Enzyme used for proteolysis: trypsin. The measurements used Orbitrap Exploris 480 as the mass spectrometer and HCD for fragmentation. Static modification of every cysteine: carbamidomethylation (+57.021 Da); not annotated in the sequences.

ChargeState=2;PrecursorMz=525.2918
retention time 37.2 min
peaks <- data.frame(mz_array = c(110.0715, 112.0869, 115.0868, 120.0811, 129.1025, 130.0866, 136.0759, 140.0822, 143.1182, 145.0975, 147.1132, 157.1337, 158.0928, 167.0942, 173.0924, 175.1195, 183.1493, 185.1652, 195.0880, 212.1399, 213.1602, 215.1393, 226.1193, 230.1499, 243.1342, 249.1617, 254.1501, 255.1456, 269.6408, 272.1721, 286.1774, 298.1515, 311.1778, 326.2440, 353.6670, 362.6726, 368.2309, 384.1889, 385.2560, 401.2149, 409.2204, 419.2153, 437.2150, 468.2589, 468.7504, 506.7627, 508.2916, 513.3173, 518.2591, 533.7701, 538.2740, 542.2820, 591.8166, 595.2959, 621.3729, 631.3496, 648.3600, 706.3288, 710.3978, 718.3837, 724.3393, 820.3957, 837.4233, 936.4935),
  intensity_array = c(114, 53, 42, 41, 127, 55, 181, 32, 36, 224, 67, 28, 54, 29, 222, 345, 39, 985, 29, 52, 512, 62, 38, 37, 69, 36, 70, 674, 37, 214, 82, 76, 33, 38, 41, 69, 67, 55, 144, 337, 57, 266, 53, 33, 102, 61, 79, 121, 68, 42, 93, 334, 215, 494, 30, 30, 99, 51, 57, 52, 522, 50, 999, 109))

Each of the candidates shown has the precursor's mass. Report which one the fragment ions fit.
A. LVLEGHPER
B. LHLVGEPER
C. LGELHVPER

A - LVLEGHPER. In terms of matched b and y ions, the counts are 14 for A, 4 for B and 4 for C.

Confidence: 0.99
Identified fragments: immonium H = 110.0715; immonium R-NH3 = 112.0869; y1-NH3 = 158.0928; internal GH-CO = 167.0942; y1 = 175.1195; a2 = 185.1652; internal GH = 195.0880; b2 = 213.1602; internal LE-CO = 215.1393; internal LE = 243.1342; y4^2+ = 269.6408; y5^2+ = 298.1515; b3 = 326.2440; y6-H2O^2+ = 353.6670; y6^2+ = 362.6726; y3-NH3 = 384.1889; y3 = 401.2149; y7^2+ = 419.2153; internal LEGH = 437.2150; y8^2+ = 468.7504; y4 = 538.2740; y5 = 595.2959; y6-H2O = 706.3288; y6 = 724.3393; y7-NH3 = 820.3957; y7 = 837.4233; y8 = 936.4935